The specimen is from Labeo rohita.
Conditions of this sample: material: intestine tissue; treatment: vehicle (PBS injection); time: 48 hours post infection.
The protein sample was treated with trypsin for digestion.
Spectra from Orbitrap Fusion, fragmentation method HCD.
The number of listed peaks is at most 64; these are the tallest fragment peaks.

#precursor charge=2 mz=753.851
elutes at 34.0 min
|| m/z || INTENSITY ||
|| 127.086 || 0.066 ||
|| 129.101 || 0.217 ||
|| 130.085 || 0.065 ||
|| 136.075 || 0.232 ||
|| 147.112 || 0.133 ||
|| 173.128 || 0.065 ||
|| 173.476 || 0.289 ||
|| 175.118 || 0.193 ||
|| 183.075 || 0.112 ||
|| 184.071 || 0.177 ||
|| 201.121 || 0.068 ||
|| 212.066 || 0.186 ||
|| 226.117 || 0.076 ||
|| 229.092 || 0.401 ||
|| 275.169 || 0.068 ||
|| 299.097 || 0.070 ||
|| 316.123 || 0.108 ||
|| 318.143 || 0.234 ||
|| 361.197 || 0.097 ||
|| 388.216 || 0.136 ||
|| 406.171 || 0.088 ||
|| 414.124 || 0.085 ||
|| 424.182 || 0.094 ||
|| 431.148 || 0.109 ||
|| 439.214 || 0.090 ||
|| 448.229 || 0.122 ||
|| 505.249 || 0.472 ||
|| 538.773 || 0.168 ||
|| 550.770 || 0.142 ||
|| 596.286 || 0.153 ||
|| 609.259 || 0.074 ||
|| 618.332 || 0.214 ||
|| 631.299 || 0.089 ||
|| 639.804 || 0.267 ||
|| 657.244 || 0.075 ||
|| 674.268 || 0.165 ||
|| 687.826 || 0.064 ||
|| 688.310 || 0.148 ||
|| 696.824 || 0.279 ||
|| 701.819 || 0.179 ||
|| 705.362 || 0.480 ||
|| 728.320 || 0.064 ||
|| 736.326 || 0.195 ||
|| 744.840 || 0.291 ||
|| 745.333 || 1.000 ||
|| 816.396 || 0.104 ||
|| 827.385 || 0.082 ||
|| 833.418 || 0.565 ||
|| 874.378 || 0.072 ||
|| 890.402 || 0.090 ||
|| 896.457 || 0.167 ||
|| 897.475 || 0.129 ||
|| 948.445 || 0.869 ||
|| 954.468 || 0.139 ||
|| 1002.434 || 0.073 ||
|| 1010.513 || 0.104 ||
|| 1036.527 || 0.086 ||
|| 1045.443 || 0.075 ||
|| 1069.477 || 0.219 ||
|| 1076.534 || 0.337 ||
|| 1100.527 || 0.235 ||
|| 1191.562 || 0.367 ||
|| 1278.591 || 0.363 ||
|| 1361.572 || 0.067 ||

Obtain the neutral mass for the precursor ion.
Applying (m/z − 1.00728) × 2 yields 1505.687 Da.

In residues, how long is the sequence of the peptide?
13 residues long.

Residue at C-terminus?
Arginine (R)

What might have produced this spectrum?
NNSDKDQSLGSWR 99%

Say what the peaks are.
precursor-NH3^2 745.333 | y8 948.445 | y7 833.418 | y6 705.362 | y4 505.249 | b2 229.092 | y10 1191.562 | y11 1278.591 | y9 1076.534 | precursor-H2O^2 744.840 | y12^2 696.824 | y11^2 639.804 | y5 618.332 | y1 175.118 | b2-NH3 212.066 | y9^2 538.773 | b6 674.268 | y10^2 596.286 | y12-NH3^2 688.310 | y3 448.229 | b4 431.148 | b3 316.123 | y7-NH3 816.396 | y2 361.197 | b4-NH3 414.124 | b6-NH3 657.244 | b9 1002.434 | b3-NH3 299.097 | int SL 201.121 | int SL-CO 173.128 | y12-H2O^2 687.826